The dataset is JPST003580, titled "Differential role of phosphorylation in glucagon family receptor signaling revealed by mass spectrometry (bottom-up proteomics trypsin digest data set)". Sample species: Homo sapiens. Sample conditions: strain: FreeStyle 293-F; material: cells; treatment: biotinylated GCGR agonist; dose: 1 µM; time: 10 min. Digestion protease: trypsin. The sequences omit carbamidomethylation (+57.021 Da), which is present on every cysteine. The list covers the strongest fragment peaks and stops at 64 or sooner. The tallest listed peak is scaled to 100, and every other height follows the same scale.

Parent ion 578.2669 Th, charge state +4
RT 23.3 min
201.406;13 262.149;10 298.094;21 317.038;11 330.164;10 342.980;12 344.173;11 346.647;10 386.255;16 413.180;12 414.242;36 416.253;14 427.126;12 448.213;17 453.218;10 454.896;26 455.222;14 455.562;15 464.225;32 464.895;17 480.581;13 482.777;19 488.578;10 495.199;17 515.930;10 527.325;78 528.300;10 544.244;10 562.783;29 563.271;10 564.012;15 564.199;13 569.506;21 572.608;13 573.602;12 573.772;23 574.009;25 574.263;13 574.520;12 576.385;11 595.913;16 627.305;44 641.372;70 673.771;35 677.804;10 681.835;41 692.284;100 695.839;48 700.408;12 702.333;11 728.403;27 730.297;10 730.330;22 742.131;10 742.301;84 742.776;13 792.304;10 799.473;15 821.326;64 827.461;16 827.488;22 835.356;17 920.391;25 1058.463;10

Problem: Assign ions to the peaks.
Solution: 262.15 = y2+ +SR; 448.21 = y4+ +GE; 692.28 = y6+ +DE; 346.65 = y6++; 821.33 = y7+ +E; 920.39 = y8+ +V; 673.77 = y11++ +CEH; 742.30 = y12++ +H; 495.20 = y12+++; 835.36 = y14++ +SV; 414.24 = b4+; 527.33 = b5+ +L; 641.37 = b6+ +N; 728.40 = b7+ +S; 827.46 = b8+ +V; 482.78 = b9++ +H; 562.78 = b10++ +C; 627.31 = b11++ +E; 695.84 = b12++ +H; 464.23 = b12+++; 700.41 = a7+; 799.47 = a8+; 573.77 = prec-H2O++++; 574.01 = prec-NH3++++; 298.09 = internal HC; 564.20 = internal HCEH; 574.26 = prec-NH3++++ iso1

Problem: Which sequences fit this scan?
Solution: RVSALNSVHCEHVEDEGESR
Reliability: 0.99
Other possibilities: none found

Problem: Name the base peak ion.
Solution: The peak at m/z 692.284 comes from y6+, that is, the last 6 residues (DEGESR), charge 1+.

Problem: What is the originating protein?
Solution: Acetyl-CoA carboxylase 1 (ACACA, Q13085), residues 1760 to 1779.